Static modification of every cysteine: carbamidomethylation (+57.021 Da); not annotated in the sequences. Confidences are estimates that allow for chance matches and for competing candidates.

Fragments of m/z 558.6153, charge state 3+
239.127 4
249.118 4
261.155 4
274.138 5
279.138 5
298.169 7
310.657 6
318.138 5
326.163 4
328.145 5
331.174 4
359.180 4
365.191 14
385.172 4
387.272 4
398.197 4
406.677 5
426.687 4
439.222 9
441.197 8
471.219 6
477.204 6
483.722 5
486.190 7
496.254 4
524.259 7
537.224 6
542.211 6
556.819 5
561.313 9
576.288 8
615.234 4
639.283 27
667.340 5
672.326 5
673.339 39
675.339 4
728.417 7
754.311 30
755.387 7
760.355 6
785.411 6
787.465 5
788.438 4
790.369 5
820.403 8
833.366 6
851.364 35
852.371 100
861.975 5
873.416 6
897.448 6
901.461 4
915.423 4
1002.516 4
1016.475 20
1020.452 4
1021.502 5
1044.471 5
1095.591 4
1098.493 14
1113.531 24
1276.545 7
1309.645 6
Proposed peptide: NHLPVPN(+0.98)LDPHTYR
Probability: 0.95
Modified residues: deamidation on N7
Molecular formula: C75H112N22O22
Intensity explained: 23%
From protein: Sulfite oxidase, mitochondrial (Suox, Q8R086)
Protein positions: 219-232
Organism: Mus musculus
Annotation:
b3 365.191
internal PN(+0.98)LD 441.197
b5 561.313
y4 576.288
y5 673.339
b7-H2O 755.387
y7 901.461
y8 1016.475
y9 1113.531
y11 1309.645

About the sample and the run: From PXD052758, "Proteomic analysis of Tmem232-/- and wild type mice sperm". Taxonomy: Mus musculus. The sample was digested using trypsin. Data acquired on timsTOF Pro. Where isotope peaks gave a fragment's charge, it was converted to its singly charged m/z.